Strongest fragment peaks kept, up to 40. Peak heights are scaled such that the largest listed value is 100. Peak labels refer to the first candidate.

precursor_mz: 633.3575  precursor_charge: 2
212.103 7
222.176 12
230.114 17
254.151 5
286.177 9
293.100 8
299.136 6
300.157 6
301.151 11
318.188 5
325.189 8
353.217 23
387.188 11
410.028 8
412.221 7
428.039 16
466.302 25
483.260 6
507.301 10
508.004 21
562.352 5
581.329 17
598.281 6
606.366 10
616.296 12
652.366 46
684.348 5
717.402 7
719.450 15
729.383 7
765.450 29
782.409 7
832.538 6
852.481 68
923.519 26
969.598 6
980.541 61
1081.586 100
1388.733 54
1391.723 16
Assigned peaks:
ion	m/z
y2 +AK[+4.0251]	222.18
y3 +M	353.22
y4 +I	466.30
y5 +D	581.33
y6 +A	652.37
y7 +L	765.45
y8 +S	852.48
y9 +A	923.52
y10 +G	980.54
y11 +T	1081.59
b3 +AIT	286.18
b4-H2O	325.19
b6-H2O	483.26
b9-H2O	782.41
TGA-H2O internal	212.10
TGA internal	230.11
LAD internal	300.16
SLAD internal	387.19
Proposed sequence: AITGASLADIMAK[+4.0251] (confident)
Formula: C54H92[2H]4N14O18S | Calculated mass: 1264.6999 Da | Organism: Homo sapiens

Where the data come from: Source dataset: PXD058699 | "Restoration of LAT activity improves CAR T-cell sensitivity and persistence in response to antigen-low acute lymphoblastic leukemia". Species sampled: Homo sapiens. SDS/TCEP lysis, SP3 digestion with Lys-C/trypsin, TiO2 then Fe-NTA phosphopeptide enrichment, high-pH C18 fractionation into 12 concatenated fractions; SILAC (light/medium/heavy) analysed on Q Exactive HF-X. Protein digestion was performed with trypsin. Note that the instrument was Q Exactive HF-X. The peak lists were processed by MaxQuant, which moves fragments of known charge to their 1+ m/z.